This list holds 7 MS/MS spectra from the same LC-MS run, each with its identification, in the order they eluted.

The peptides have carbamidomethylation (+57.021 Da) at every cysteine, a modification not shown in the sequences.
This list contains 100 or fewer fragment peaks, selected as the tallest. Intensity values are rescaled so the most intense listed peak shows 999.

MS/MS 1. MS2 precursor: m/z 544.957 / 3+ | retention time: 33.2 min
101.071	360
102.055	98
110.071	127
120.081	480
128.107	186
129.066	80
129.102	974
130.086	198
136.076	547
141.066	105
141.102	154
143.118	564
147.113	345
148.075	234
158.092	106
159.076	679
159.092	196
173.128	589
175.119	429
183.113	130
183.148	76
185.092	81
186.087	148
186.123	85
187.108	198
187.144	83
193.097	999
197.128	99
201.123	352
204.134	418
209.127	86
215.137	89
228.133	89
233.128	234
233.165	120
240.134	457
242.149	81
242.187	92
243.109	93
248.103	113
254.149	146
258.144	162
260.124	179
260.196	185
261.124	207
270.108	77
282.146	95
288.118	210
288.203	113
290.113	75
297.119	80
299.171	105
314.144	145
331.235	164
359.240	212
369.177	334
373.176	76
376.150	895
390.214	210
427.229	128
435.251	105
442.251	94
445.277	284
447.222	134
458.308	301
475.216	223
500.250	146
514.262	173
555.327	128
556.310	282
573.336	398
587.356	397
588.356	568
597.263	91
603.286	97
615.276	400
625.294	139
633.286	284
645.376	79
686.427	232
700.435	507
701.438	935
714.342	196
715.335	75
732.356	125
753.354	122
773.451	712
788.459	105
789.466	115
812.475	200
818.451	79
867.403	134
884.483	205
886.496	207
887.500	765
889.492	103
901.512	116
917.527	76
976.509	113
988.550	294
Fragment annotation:
- 147.113: y(1) +K
- 260.196: y(2) +L
- 331.235: y(3) +A
- 445.277: y(4) +N
- 573.336: y(5) +Q
- 773.451: y(7) +SL
- 901.512: y(8) +Q
- 258.144: b(2) +EK
- 633.286: b(5) +PYD
- 732.356: b(6) +V
- 129.102: y(1)-18
- 130.086: y(1)-17
- 242.187: y(2)-18
- 556.310: y(5)-17
- 884.483: y(8)-17
- 442.251: y(8)-18^2
- 240.134: b(2)-18
- 500.250: b(4)-18
- 615.276: b(5)-18
- 714.342: b(6)-18
- 715.335: b(6)-17
- 102.055: a(1)
- 299.171: int(NAL)
- 314.144: int(QNA)
- 376.150: int(PYD)
- 427.229: int(LQNA)
- 475.216: int(PYDV)
- 101.071: imm Q
- 136.076: imm Y
Peptide: EKPYDVQSLQNALK [near certain, 99%]

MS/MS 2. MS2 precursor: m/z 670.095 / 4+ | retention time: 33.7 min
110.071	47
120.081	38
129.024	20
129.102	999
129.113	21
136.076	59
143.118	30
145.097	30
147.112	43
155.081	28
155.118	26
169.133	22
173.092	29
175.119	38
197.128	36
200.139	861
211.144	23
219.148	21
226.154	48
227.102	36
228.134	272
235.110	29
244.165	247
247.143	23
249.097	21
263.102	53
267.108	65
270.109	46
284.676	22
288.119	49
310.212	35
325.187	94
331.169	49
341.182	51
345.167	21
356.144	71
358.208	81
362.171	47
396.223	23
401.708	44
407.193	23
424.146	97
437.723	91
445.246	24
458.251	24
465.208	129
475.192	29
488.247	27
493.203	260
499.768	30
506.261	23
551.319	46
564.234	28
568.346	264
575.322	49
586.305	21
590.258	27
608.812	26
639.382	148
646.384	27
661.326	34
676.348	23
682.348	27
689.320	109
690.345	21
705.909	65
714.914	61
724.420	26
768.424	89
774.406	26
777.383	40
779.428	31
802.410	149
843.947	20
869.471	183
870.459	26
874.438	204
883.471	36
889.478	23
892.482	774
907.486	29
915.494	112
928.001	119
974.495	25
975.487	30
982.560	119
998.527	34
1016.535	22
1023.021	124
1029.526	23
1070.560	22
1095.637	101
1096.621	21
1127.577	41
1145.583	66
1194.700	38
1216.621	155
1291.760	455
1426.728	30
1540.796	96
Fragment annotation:
- 175.119: y(1) +R
- 575.322: y(5)
- 690.345: y(6) +D
- 777.383: y(7) +S
- 874.438: y(8) +P
- 437.723: y(8)^2
- 975.487: y(9) +T
- 488.247: y(9)^2
- 974.495: y(18)^2
- 1023.021: y(19)^2 +P
- 682.348: y(19)^3
- 173.092: b(2) +AT
- 288.119: b(3) +D
- 155.081: b(2)-18
- 270.109: b(3)-18
- 145.097: a(2)
- 120.081: imm F
- 129.113: imm R
- 136.076: imm Y
Peptide: ATDFVVPGPGRVEITYTPSDGSQKR [very likely, 90%]

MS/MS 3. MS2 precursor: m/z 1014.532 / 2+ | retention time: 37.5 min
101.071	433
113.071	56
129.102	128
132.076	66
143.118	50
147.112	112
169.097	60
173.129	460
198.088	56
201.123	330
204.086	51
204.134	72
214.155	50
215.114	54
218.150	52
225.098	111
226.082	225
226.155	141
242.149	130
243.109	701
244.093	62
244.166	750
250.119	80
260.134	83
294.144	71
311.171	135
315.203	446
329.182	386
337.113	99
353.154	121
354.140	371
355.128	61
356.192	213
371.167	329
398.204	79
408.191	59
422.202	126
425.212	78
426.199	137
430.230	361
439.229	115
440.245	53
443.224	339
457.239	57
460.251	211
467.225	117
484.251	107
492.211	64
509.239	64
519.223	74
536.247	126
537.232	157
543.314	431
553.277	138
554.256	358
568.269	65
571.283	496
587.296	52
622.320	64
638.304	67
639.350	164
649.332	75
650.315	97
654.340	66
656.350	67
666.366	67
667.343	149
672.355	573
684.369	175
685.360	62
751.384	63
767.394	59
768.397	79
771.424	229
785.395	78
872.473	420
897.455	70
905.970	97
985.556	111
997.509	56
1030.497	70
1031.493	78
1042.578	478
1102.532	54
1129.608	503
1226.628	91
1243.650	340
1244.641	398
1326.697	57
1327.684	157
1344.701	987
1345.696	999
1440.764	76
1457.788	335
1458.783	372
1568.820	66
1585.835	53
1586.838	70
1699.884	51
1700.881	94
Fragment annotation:
- 147.112: y(1) +K
- 244.166: y(2) +P
- 315.203: y(3) +A
- 430.230: y(4) +D
- 543.314: y(5) +L
- 672.355: y(6) +E
- 771.424: y(7) +V
- 872.473: y(8) +T
- 985.556: y(9) +L
- 1042.578: y(10) +G
- 1129.608: y(11) +S
- 1243.650: y(12) +N
- 1344.701: y(13) +T
- 1457.788: y(14) +I
- 1585.835: y(15) +Q
- 1699.884: y(16) +N
- 201.123: b(2) +SL
- 329.182: b(3) +Q
- 443.224: b(4) +N
- 571.283: b(5) +Q
- 684.369: b(6) +I
- 129.102: y(1)-18
- 226.155: y(2)-18
- 654.340: y(6)-18
- 1226.628: y(12)-17
- 1326.697: y(13)-18
- 1327.684: y(13)-17
- 1440.764: y(14)-17
- 1568.820: y(15)-17
- 905.970: y(17)-17^2
- 311.171: b(3)-18
- 425.212: b(4)-18
- 426.199: b(4)-17
- 553.277: b(5)-18
- 554.256: b(5)-17
- 667.343: b(6)-17
- 173.129: a(2)
- 169.097: int(AP)
- 214.155: int(LQ-28)
- 215.114: int(QN-28)
- 242.149: int(LQ)
- 243.109: int(QN)
- 356.192: int(LQN)
- 371.167: int(QNQ)
- 457.239: int(NQIT)
- 484.251: int(LQNQ)
- 101.071: imm Q
- 1345.696: y(13) 13C
- 1458.783: y(14) 13C
- 1586.838: y(15) 13C
- 1700.881: y(16) 13C
Peptide: SLQNQITNSGLTVELDAPK [near certain, 99%]

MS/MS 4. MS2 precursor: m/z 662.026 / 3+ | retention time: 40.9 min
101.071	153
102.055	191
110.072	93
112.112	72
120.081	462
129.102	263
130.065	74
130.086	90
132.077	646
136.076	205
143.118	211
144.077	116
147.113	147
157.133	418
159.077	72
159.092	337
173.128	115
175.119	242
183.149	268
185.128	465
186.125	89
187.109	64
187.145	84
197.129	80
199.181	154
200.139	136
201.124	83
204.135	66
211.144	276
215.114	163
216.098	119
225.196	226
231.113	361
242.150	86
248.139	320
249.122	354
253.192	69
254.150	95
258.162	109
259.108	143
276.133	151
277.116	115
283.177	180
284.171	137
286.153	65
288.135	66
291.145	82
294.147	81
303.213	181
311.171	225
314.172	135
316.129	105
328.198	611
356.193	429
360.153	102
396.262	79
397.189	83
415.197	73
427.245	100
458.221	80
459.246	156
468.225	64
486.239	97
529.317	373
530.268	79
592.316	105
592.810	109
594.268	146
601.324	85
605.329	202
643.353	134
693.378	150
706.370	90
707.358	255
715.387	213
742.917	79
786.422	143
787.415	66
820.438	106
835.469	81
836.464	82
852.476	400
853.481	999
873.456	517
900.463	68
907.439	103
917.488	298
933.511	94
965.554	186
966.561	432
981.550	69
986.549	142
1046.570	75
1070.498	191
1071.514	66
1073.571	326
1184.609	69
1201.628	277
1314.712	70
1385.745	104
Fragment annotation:
- 175.119: y(1) +R
- 303.213: y(2) +K
- 715.387: y(5) +WPE
- 786.422: y(6) +A
- 873.456: y(7) +S
- 986.549: y(8) +I
- 1073.571: y(9) +S
- 1201.628: y(10) +Q
- 601.324: y(10)^2
- 1314.712: y(11) +I
- 1385.745: y(12) +A
- 693.378: y(12)^2
- 742.917: y(13)^2 +V
- 900.463: y(15)^2 +EW
- 185.128: b(2) +LA
- 314.172: b(3) +E
- 1184.609: y(10)-17
- 592.316: y(10)-18^2
- 592.810: y(10)-17^2
- 157.133: a(2)
- 397.189: int(EWV-18)
- 415.197: int(EWV)
- 101.071: imm Q
- 102.055: imm E
- 159.092: imm W
Peptide: LAEWVAIQSISAWPEKR [near certain, 99%]

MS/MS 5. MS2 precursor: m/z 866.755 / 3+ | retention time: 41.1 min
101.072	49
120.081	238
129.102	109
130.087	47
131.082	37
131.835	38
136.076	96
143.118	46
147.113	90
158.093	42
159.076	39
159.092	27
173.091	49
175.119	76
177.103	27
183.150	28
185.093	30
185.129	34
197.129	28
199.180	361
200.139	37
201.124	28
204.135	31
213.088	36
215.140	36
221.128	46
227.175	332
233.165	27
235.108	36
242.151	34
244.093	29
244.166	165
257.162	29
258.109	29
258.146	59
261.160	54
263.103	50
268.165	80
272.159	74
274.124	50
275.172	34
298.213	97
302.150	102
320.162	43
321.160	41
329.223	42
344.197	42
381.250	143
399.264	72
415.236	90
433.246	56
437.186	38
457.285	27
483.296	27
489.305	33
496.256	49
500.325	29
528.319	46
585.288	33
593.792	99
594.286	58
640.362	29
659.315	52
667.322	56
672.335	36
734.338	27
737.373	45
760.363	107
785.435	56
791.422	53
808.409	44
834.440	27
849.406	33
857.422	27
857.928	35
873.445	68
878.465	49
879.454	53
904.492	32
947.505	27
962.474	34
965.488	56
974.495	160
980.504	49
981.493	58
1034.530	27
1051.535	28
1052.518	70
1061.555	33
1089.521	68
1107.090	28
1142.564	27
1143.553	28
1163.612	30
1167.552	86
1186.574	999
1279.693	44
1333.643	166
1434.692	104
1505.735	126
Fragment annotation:
- 147.113: y(1) +K
- 275.172: y(2) +Q
- 489.305: y(4) +TI
- 791.422: y(7) +SSQ
- 878.465: y(8) +S
- 965.488: y(9) +S
- 1052.518: y(10) +S
- 1167.552: y(11) +D
- 227.175: b(2) +LL
- 129.102: y(1)-18
- 130.087: y(1)-17
- 257.162: y(2)-18
- 258.146: y(2)-17
- 1034.530: y(10)-18
- 1333.643: y(13)-18
- 667.322: y(13)-18^2
- 1505.735: y(15)-18
- 199.180: a(2)
- 244.093: int(GDA)
- 258.109: int(EAG)
- 101.072: imm Q
- 120.081: imm F
Peptide: LLEAGEDFSLGDALDSSSSSQTIQK [very likely, 90%]
Probable second peptide in the scan: LIATFPDTLTYSAYR/2 at m/z 866.45, with y(1) 175.119, b(3) 298.213, y(4) 496.256, y(5) 659.315, y(6) 760.363, y(7) 873.445, y(8) 974.495, y(9) 1089.521, y(10) 1186.574, y(12) 1434.692

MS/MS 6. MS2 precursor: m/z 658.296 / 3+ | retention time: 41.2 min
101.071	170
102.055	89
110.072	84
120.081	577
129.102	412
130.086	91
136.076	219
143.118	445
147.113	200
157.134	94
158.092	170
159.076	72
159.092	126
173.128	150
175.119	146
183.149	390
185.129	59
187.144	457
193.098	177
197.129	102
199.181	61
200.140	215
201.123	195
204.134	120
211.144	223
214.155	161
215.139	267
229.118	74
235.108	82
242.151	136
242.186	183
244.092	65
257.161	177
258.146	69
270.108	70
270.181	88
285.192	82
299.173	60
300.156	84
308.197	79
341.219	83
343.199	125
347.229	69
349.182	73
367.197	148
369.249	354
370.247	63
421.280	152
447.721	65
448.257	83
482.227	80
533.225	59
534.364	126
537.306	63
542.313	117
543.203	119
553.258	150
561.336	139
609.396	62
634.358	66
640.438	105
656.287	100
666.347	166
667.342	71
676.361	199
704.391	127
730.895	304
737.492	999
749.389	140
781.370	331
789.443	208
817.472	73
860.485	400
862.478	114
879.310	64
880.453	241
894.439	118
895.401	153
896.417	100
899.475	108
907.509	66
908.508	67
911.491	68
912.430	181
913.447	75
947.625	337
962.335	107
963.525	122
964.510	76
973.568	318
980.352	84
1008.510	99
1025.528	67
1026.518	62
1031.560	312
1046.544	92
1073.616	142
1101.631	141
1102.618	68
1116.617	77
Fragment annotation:
- 147.113: y(1) +K
- 367.197: y(3) +GY
- 482.227: y(4) +D
- 553.258: y(5) +A
- 666.347: y(6) +L
- 781.370: y(7) +D
- 880.453: y(8) +V
- 879.310: b(7)
- 980.352: b(8) +T
- 129.102: y(1)-18
- 130.086: y(1)-17
- 962.335: b(8)-18
- 235.108: a(2)
- 110.072: imm H
- 120.081: imm F
- 136.076: imm Y
Peptide: FDGCHFDTLVDLADGYK [near certain, 99%]

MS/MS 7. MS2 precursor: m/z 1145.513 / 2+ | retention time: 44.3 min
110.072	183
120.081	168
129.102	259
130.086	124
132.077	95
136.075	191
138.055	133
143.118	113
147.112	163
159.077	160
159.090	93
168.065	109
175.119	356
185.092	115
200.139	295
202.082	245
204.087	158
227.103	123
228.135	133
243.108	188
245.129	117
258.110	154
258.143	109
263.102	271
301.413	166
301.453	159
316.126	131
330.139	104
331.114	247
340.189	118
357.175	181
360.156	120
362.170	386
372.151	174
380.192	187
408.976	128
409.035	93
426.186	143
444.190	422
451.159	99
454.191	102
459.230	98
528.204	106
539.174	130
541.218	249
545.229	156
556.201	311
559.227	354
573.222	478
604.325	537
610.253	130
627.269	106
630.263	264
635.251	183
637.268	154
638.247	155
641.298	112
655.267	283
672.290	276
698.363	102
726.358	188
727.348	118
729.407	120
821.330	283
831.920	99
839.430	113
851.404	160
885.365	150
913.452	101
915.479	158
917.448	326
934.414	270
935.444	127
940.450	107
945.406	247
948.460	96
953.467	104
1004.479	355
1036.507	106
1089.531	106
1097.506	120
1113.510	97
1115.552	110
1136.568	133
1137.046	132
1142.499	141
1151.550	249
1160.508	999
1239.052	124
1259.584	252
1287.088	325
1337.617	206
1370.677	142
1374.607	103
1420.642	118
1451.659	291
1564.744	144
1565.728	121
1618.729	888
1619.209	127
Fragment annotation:
- 147.112: y(1) +K
- 635.251: y(5)
- 821.330: y(6) +W
- 934.414: y(7) +L
- 1160.508: y(9) +PE
- 1259.584: y(10) +V
- 1374.607: y(11) +D
- 1618.729: y(13) +PF
- 202.082: b(2) +NS
- 316.126: b(3) +N
- 573.222: b(5) +QE
- 672.290: b(6) +V
- 129.102: y(1)-18
- 130.086: y(1)-17
- 258.143: y(2)-18
- 1142.499: y(9)-18
- 556.201: b(5)-17
- 655.267: b(6)-17
- 545.229: a(5)
- 330.139: int(SNQ)
- 340.189: int(PEL)
- 357.175: int(QEV)
- 360.156: int(PFD)
- 362.170: int(FDV)
- 372.151: int(NQE)
- 120.081: imm F
- 159.090: imm W
Peptide: NSNQEVPFDVPELWDEDEK [near certain, 99%]

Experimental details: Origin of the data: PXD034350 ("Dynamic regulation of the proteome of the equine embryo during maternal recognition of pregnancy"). Sample species: Equus caballus. Embryo samples concentrated on 10K Amicon filters, short SDS-PAGE, in-gel reduction, alkylation, LysC and trypsin digestion; nano-LC on a 50 cm C18 EasySpray column coupled to a Q Exactive HF-X, data-dependent acquisition, MaxQuant analysis. The proteins had been digested by trypsin. The peptide ions were fragmented by HCD.